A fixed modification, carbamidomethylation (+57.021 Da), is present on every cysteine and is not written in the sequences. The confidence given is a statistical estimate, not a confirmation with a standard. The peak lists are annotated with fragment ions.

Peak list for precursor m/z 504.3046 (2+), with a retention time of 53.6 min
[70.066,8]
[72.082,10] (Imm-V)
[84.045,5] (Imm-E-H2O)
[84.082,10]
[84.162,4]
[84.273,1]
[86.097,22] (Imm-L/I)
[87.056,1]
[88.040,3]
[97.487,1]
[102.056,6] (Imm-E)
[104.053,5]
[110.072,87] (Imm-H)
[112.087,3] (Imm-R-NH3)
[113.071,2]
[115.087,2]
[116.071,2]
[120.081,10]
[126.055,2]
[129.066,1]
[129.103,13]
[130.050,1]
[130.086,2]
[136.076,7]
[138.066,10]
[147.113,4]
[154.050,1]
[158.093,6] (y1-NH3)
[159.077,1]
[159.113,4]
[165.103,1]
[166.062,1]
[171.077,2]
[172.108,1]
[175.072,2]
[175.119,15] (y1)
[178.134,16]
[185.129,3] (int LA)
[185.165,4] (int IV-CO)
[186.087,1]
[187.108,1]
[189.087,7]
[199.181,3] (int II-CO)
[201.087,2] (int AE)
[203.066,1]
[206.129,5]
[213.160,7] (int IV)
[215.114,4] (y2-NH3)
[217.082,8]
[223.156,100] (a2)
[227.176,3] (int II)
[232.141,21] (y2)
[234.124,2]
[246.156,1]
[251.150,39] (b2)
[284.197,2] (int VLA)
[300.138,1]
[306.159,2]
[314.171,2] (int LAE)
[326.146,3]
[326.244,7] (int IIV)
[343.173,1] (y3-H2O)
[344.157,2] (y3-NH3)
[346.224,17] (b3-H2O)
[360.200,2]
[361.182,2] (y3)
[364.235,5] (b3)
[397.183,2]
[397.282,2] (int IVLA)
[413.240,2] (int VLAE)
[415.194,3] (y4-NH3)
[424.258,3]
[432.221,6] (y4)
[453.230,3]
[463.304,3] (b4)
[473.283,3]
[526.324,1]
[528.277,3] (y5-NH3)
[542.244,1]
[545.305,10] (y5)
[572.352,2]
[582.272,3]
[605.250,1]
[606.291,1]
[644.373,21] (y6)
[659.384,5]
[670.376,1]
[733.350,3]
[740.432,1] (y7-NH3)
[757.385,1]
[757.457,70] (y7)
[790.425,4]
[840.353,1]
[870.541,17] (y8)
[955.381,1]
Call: HIIVLAEGR
Conf.: 99%
Not ruled out: -
Mods: none; Molecular formula: C45H78N14O12; Monoisotopic mass: 1006.5924 Da; Bond coverage: 8 of 8; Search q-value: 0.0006; Precursor neutral mass: 1006.595 Da; Order not fixed by the main ion series: none

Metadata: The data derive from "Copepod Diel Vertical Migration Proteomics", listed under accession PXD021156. Sample details: organism: Pleuromamma xiphias; material: whole body (single copepod); setting: open ocean, subtropical Atlantic, plankton tow. For digestion, trypsin was used. Instrument: Q Exactive; fragmentation: HCD.